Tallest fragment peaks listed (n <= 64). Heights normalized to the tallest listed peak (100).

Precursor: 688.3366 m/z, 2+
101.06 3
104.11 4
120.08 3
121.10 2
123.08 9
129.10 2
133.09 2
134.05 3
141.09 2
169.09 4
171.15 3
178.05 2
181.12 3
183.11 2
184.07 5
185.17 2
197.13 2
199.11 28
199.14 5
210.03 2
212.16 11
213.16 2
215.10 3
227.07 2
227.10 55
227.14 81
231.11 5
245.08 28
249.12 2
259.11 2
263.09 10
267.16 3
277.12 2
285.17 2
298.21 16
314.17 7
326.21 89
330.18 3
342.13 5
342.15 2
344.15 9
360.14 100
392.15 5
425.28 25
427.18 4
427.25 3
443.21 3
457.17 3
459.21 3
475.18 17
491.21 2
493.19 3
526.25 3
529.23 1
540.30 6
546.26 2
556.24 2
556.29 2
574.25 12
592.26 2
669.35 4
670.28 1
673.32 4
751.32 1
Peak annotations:
134.05 → y1 +D
263.09 → y2 +E
360.14 → y3 +P
459.21 → y4 +V
227.14 → b2 +(ac)-AL
326.21 → b3 +V
425.28 → b4 +V
540.30 → b5 +D
669.35 → b6 +E
245.08 → y2-18
342.13 → y3-18
199.14 → a2
298.21 → a3
185.17 → internal LV-28
197.13 → internal VP
199.11 → internal PE-28
213.16 → internal LV
215.10 → internal VD
227.10 → internal PE
231.11 → internal FT-18
249.12 → internal FT
259.11 → internal EF-18
277.12 → internal EF
314.17 → internal VVD
344.15 → internal VDE
392.15 → internal DEF
427.25 → internal LVVD
443.21 → internal VVDE
491.21 → internal VDEF
493.19 → internal DEFT
120.08 → immonium F
First choice: (ac)-ALVVDEFTVPED, probability 99%
Mass error: +2.3 ppm
Matched intensity: 81%
Backbone bonds with an ion: 9 of 11
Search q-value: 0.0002
Precursor neutral mass: 1374.659 Da
Residues the ladder does not order: A1-L2, F7-T8

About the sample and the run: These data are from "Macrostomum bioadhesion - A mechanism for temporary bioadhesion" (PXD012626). Source organism: Macrostomum lignano. Sample details: strain: DV1; material: tail tissue; extract: deglycosylated. The sample was digested using Lys-N. Fragmentation: HCD; instrument: Q Exactive.